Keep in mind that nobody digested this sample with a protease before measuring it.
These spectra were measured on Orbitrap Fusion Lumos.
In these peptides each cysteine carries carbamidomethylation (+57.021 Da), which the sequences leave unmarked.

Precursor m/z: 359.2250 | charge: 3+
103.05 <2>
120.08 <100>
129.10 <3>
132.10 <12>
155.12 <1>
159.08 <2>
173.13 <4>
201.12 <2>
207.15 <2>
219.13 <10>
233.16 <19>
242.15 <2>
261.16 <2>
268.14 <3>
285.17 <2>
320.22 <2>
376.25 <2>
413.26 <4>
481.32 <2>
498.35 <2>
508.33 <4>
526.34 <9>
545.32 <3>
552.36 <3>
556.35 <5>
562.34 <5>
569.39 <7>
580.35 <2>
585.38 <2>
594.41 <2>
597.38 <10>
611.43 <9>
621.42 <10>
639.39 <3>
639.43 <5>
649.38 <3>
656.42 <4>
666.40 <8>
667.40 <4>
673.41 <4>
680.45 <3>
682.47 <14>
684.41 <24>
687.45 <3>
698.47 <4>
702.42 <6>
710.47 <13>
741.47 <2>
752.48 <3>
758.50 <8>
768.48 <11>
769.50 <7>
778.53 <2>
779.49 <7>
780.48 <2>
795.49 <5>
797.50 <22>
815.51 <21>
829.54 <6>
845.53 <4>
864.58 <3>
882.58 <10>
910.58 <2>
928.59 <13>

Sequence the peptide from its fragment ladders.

Since the precursor at m/z 359.2250 has charge 3+, its neutral mass is 1074.653 Da.

y ions, from the C-terminus, starting at water plus a proton (19.018):
y1 132.10: +113.08 = L/I
y2 219.13: +87.03 = S
y(n) 687.45: +468.32 = a gap, not read here
y(n) 815.51: +128.06 = Q
y(n) 928.59: +113.08 = L/I
Last y ion to whole peptide (MH+): 147.07 = F

b-ion ladder, read starting at the N-terminus, from a single proton (1.007):
b2 261.16: +260.15 = maybe F + L/I; order not shown
b4 545.32: +284.16 = maybe Q + R; order not shown
b5 673.41: +128.09 = K

The complement of y 687.45 lies 156.10 from b 545.32: R
The complement of y 219.13 lies 184.13 from b 673.41: maybe A + L/I; order not shown

So far the sequence reads FLQRK[184.13]SL, with masses in place of the unread parts. Leu and Ile weigh the same, so both are written L.

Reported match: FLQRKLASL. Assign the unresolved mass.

184.13: LA, 184.121 by calculation
Total: 1074.655 Da calculated, 1074.653 Da from the precursor.

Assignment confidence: 0.99
Marked peaks: y1 = 132.10, y2 = 219.13, y6 = 687.45, y7 = 815.51, y8 = 928.59, b2 = 261.16, b4 = 545.32, b5 = 673.41, y2-H2O = 201.12, y7-H2O = 797.50, y8-H2O = 910.58, b6-H2O = 768.48, a2 = 233.16, AS internal = 159.08, LQ internal = 242.15, QR internal = 285.17, QRK internal = 413.26, LQRK internal = 526.34, Imm-F = 120.08